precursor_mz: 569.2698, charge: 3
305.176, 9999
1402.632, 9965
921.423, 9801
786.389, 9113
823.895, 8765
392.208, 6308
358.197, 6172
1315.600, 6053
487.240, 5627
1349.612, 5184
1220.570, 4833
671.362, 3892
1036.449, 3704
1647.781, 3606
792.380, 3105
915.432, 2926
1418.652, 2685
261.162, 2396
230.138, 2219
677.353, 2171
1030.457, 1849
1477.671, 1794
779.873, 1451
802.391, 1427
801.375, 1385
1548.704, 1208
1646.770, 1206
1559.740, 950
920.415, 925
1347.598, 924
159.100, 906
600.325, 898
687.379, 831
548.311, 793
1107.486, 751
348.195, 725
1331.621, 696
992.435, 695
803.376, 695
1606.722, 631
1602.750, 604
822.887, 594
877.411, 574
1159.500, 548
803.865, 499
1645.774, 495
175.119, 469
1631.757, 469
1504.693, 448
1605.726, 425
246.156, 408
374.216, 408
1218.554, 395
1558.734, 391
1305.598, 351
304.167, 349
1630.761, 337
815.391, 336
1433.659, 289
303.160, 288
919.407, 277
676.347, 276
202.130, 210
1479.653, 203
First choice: MRSREDEDALEQAR
Confidence in the match: confident, 99%
Lower-ranked matches: n/a
PTMs: none
Precursor error: +1.5 ppm
Intensity explained: 79%
Bond coverage: 13 of 13
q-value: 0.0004
Source protein: Bromodomain-containing protein 4 (BRD4, O60885)
Location: 1260-1273
Order taken from the database: none
What each peak is: y1 at 175.119 | y2 at 246.156 | y3 at 374.216 | y6 at 687.379 | y11 at 1331.621 | y12 at 1418.652 | z1 at 159.100 | z2 at 230.138 | z3 at 358.197 | z4 at 487.240 | z5 at 600.325 | z6 at 671.362 | z7 at 786.389 | z8 at 915.432 | z9 at 1030.457 | z10 at 1159.500 | z11 at 1315.600 | z12 at 1402.632 | z13 at 1558.734 | z13^2+ at 779.873 | c2 at 305.176 | c3 at 392.208 | c4 at 548.311 | c5 at 677.353 | c6 at 792.380 | c7 at 921.423 | c8 at 1036.449 | c9 at 1107.486 | c10 at 1220.570 | c11 at 1349.612 | c12 at 1477.671 | c13 at 1548.704 | z13+H at 1559.740 | c2-H at 304.167 | c5-H at 676.347 | c7-H at 920.415

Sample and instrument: Species sampled: Homo sapiens. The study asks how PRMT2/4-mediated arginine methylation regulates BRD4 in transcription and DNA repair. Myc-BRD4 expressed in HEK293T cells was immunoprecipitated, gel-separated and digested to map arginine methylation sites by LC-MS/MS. Sample details: strain: HEK293T; material: Myc-BRD4 immunoprecipitate gel band; genotype: overexpression of Myc-BRD4. Digest: trypsin. MS instrument: Orbitrap Fusion Lumos | fragmentation: ETD.